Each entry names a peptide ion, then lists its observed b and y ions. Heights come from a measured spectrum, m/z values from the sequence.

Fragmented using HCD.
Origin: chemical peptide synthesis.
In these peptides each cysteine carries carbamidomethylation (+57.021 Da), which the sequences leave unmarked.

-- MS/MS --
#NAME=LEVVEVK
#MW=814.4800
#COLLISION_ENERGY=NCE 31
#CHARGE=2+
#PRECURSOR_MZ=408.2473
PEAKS
- 147.113 (38) y1
- 243.134 (78) b2
- 246.181 (89) y2
- 342.202 (8) b3
- 375.224 (33) y3
- 441.271 (1) b4
- 474.292 (46) y4
- 573.361 (100) y5
- 702.403 (61) y6

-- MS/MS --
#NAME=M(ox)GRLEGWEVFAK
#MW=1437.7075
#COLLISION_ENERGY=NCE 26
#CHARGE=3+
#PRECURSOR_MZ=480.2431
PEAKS
- 147.113 (17) y1
- 183.113 (4) y3^2+
- 218.150 (25) y2
- 232.647 (3) y4^2+
- 302.150 (10) b5^2+
- 330.660 (4) b6^2+
- 361.165 (3) b3
- 365.218 (32) y3
- 390.208 (8) y6^2+
- 423.700 (11) b7^2+
- 464.287 (58) y4
- 474.249 (9) b4
- 488.221 (12) b8^2+
- 593.329 (100) y5
- 603.292 (21) b5
- 617.833 (2) y10^2+
- 646.343 (35) y11^2+
- 660.313 (38) b6
- 779.409 (9) y6
- 836.430 (22) y7
- 846.393 (22) b7
- 965.473 (1) y8
- 975.435 (10) b8
- 1074.504 (4) b9

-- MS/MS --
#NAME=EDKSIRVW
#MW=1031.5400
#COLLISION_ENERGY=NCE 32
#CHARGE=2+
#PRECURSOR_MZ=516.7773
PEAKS
- 205.097 (23) y1
- 245.077 (1) b2
- 304.166 (5) y2
- 365.198 (5) b6^2+
- 394.742 (20) y6^2+
- 414.732 (13) b7^2+
- 452.256 (12) y7^2+
- 460.204 (2) b4
- 460.267 (20) y3
- 573.351 (30) y4
- 660.383 (100) y5
- 729.389 (2) b6
- 788.478 (15) y6
- 828.457 (5) b7
- 903.505 (4) y7

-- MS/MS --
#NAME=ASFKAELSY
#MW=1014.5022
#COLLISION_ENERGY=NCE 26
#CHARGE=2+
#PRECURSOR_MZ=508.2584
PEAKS
- 159.076 (11) b2
- 182.081 (100) y1
- 269.113 (59) y2
- 374.205 (2) b7^2+
- 382.197 (4) y3
- 417.721 (5) b8^2+
- 429.224 (2) y7^2+
- 434.240 (3) b4
- 472.740 (1) y8^2+
- 505.277 (4) b5
- 582.277 (1) y5
- 634.320 (22) b6
- 710.372 (10) y6
- 747.404 (55) b7
- 834.436 (53) b8
- 857.440 (25) y7
- 944.472 (7) y8

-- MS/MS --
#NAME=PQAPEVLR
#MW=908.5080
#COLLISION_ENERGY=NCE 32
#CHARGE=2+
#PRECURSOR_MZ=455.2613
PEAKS
- 175.119 (26) y1
- 226.119 (63) b2
- 288.203 (3) y2
- 297.156 (22) b3
- 307.187 (11) y5^2+
- 387.271 (11) y3
- 516.314 (4) y4
- 613.367 (83) y5
- 684.404 (100) y6
- 812.462 (46) y7

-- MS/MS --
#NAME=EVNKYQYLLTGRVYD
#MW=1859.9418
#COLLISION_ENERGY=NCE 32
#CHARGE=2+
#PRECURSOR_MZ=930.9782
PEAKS
- 229.118 (16) b2
- 297.108 (5) y2
- 343.161 (10) b3
- 471.256 (8) b4
- 552.278 (4) y4
- 609.299 (29) y5
- 634.320 (23) b5
- 710.347 (46) y6
- 733.394 (8) b12^2+
- 759.901 (24) y12^2+
- 762.378 (11) b6
- 782.928 (4) b13^2+
- 816.923 (18) y13^2+
- 823.431 (48) y7
- 864.459 (5) b14^2+
- 925.441 (6) b7
- 936.515 (50) y8
- 1038.526 (4) b8
- 1099.578 (72) y9
- 1151.609 (4) b9
- 1227.637 (93) y10
- 1390.700 (100) y11
- 1518.795 (10) y12
- 1632.838 (5) y13

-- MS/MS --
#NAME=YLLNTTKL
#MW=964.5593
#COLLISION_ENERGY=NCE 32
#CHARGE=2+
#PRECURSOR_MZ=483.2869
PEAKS
- 132.102 (25) y1
- 260.197 (39) y2
- 277.155 (54) b2
- 361.245 (21) y3
- 390.239 (3) b3
- 462.292 (22) y4
- 576.335 (50) y5
- 689.419 (100) y6
- 834.472 (6) b7

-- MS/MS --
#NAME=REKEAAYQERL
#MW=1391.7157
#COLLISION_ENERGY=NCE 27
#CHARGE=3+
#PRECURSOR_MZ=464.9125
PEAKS
- 132.102 (7) y1
- 272.148 (13) b4^2+
- 273.156 (4) y4^2+
- 286.151 (6) b2
- 288.203 (7) y2
- 307.666 (37) b5^2+
- 343.185 (35) b6^2+
- 354.687 (25) y5^2+
- 390.206 (4) y6^2+
- 414.246 (18) b3
- 417.246 (38) y3
- 424.717 (13) b7^2+
- 488.746 (6) b8^2+
- 543.289 (21) b4
- 545.304 (100) y4
- 553.267 (4) b9^2+
- 614.326 (23) b5
- 631.318 (6) b10^2+
- 685.363 (34) b6
- 708.367 (98) y5
- 779.405 (41) y6
- 848.426 (6) b7
- 850.442 (13) y7